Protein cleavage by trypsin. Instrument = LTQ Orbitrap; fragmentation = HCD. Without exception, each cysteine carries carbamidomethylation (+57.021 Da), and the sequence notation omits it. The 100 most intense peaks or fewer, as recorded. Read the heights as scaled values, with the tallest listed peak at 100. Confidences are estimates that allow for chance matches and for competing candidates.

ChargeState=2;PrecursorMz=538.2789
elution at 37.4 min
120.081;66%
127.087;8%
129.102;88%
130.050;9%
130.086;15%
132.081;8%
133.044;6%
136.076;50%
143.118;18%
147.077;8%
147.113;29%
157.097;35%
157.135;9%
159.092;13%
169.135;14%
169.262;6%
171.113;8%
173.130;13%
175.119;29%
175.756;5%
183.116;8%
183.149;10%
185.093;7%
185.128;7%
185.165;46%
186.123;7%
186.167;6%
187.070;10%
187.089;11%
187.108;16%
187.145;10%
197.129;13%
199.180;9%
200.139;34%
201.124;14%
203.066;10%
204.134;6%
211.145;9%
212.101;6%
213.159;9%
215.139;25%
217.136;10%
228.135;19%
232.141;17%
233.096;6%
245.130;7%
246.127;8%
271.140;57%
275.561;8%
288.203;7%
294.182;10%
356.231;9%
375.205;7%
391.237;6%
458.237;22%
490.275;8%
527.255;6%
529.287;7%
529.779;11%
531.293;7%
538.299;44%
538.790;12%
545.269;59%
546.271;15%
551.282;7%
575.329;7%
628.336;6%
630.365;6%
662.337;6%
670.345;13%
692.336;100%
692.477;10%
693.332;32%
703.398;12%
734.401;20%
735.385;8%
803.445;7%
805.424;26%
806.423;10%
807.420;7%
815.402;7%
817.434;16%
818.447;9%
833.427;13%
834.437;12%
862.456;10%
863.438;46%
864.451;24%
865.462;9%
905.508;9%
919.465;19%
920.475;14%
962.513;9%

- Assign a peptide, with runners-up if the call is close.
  {"GVNLFSPEGR": 0.99}

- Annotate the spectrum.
  120.081 → imm. F
129.102 → a2
157.097 → b2
175.119 → y1
232.141 → y2
271.140 → b3
375.205 → int NLF
458.237 → y4
527.255 → y5-H2O
531.293 → b5
545.269 → y5
546.271 → y5 M+1
692.336 → y6
805.424 → y7
806.423 → y7 M+1
807.420 → y7 M+2
919.465 → y8
920.475 → y8 M+1

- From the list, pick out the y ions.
  y1, y2, y4, y5, y6, y7 and y8.